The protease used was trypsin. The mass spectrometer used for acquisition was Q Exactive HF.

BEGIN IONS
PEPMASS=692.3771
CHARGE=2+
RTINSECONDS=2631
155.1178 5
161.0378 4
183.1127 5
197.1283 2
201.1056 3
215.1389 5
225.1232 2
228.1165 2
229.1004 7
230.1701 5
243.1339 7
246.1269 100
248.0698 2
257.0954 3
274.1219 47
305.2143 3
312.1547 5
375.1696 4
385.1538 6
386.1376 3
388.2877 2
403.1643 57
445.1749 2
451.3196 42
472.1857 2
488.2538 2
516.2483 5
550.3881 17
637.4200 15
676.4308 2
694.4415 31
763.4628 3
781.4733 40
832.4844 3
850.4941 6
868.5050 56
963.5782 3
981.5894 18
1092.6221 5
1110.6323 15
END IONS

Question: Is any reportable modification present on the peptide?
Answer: Yes, the peptide has carbamidomethylation on C1 and a TMTpro tag on K10.

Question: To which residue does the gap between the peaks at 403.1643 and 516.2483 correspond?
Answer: That is a gap of 113.0840, so it matches leucine or isoleucine (L/I) (residue mass 113.0841).

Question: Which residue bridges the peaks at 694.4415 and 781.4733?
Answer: A residue mass of 87.0320, that of serine (S), matches the observed gap of 87.0318.

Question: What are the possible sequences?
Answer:
* C(cam)IELSSGSVK(tmtpro): 99%

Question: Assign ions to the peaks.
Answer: a2 at 246.13, b3 at 403.16, y6 at 868.51, b2 at 274.12, y1 at 451.32, y5 at 781.47, y4 at 694.44, y7 at 981.59, y2 at 550.39, y8 at 1110.63, y3 at 637.42, IE internal at 243.13, y6-H2O at 850.49, b3-H2O at 385.15, IE-CO internal at 215.14, b4 at 516.25, y8-H2O at 1092.62, a3 at 375.17, y5-H2O at 763.46, whole tag at 305.21, y7-H2O at 963.58, IE-H2O internal at 225.12, a4 at 488.25, y4-H2O at 676.43

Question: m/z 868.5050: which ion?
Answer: It is y6 at m/z 868.5050: the last 6 residues (SSGSVK), charge 1+.

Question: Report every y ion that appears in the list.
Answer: y1, y2, y3, y4, y5, y6, y7 and y8.

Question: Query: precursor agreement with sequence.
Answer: Against the calculated m/z of 692.3773, the error is -0.3 ppm.

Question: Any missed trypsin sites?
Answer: None present.